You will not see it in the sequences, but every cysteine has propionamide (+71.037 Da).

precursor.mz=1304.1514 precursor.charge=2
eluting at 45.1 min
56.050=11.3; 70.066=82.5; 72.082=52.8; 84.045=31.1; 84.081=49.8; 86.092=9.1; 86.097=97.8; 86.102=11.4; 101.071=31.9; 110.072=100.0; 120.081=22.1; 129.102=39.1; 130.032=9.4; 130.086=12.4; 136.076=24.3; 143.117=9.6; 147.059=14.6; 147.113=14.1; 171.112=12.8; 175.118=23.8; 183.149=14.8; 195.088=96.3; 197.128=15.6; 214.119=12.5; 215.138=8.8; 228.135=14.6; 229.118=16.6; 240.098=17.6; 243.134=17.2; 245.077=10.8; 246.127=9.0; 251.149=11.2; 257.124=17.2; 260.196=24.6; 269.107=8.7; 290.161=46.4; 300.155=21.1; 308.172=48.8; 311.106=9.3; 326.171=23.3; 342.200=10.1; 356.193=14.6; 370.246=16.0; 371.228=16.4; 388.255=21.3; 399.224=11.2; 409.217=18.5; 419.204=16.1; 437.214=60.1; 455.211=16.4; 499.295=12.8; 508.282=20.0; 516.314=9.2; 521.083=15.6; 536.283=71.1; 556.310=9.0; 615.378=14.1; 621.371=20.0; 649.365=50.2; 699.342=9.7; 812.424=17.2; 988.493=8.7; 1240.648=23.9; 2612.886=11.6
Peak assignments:
| m/z | ion |
|---|---|
| 147.113 | y1 +K |
| 260.196 | y2 +L |
| 388.255 | y3 +Q |
| 516.314 | y4 +Q |
| 615.378 | y5 +V |
| 195.088 | b2 +HG |
| 308.172 | b3 +L |
| 437.214 | b4 +E |
| 536.283 | b5 +V |
| 649.365 | b6 +I |
| 812.424 | b7 +Y |
| 129.102 | y1-H2O |
| 130.086 | y1-NH3 |
| 370.246 | y3-H2O |
| 371.228 | y3-NH3 |
| 290.161 | b3-H2O |
| 419.204 | b4-H2O |
| 409.217 | a4 |
| 621.371 | a6 |
| 143.117 | GL-CO internal |
| 171.112 | GL internal |
| 215.138 | LE-CO internal |
| 228.135 | VQ internal |
| 229.118 | EV internal |
| 243.134 | LE internal |
| 245.077 | DE internal |
| 257.124 | QQ internal |
| 300.155 | GLE internal |
| 311.106 | YM[+15.9949] internal |
| 326.171 | PID internal |
| 342.200 | LEV internal |
| 356.193 | VQQ internal |
| 399.224 | GLEV internal |
| 455.211 | EPID internal |
| 70.066 | immonium P |
| 72.082 | immonium V |
| 84.045 | immonium E-H2O |
| 84.081 | immonium K-NH3 |
| 86.097 | immonium L/I |
| 101.071 | immonium Q |
| 110.072 | immonium H |
| 136.076 | immonium Y |
Peptide call: HGLEVIYM[+15.9949]IEPIDEYCVQQLK
Reliability: secure, 99%
Also possible: none
Mods: oxidation on M8; Bonds covered: 11 of 20; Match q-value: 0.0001; Organism: Homo sapiens; Neutral mass: 2606.288 Da

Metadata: The sample was obtained from Homo sapiens. Proteolysis was carried out with trypsin. Instrument: Q Exactive HF; fragmentation: HCD.